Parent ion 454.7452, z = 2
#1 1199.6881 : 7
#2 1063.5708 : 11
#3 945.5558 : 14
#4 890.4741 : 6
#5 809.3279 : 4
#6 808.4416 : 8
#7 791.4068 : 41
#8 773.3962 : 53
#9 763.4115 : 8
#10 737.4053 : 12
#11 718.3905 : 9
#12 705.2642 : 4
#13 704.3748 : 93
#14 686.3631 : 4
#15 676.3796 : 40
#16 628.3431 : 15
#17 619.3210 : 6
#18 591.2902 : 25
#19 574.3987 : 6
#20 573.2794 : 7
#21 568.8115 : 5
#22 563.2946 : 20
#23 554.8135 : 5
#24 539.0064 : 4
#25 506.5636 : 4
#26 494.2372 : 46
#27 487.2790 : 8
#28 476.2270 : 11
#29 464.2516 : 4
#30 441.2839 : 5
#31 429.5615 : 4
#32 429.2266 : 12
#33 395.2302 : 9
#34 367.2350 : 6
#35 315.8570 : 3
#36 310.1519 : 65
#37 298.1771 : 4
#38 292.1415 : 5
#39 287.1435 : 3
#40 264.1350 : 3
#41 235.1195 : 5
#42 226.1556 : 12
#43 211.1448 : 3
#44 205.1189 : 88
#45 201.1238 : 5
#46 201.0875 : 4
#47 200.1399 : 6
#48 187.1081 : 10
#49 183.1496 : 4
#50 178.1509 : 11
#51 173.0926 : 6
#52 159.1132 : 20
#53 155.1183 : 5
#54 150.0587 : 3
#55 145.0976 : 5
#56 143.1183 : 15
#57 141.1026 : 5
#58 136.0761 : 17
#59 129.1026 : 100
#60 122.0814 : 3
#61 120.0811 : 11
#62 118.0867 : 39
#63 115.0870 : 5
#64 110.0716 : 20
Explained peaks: 704.3748 [b7+] | 205.1189 [y2+] | 310.1519 [b3+] | 773.3962 [b8-H2O+] | 494.2372 [b5+] | 791.4068 [b8+] | 676.3796 [a7+] | 118.0867 [y1+] | 591.2902 [b6+] | 563.2946 [a6+] | 110.0716 [immonium H] | 476.2270 [b5-H2O+] | 187.1081 [y2-H2O+] | 395.2302 [int PSPL] | 718.3905 [y7-H2O+] | 763.4115 [a8+] | 573.2794 [b6-H2O+] | 173.0926 [b2+] | 145.0976 [a2+] | 292.1415 [b3-H2O+] | 201.1238 [int LS] | 235.1195 [int HP] | 298.1771 [int SPL] | 686.3631 [b7-H2O+] | 183.1496 [int PL-CO] | 211.1448 [int PL] | 287.1435 [b6-H2O++]
Leading candidate: TAHPSPLSV (confidence 0.99)
Mods: none
Mass error: -0.5 ppm
Intensity explained: 63%
Bonds covered: 6 of 8
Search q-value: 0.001
Source protein: Uracil-DNA glycosylase (UNG, P13051)
Location: 275-283
Species: Homo sapiens
Precursor neutral mass: 907.476 Da

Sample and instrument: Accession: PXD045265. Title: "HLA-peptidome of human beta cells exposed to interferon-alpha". Sample source (organism): Homo sapiens. Experimental condition: strain: ECN90 beta-cell line; material: pancreatic beta cells; treatment: interferon-alpha; fraction: odd HPLC fractions pool. No protease was added before measurement. Spectra were acquired on Q Exactive HF.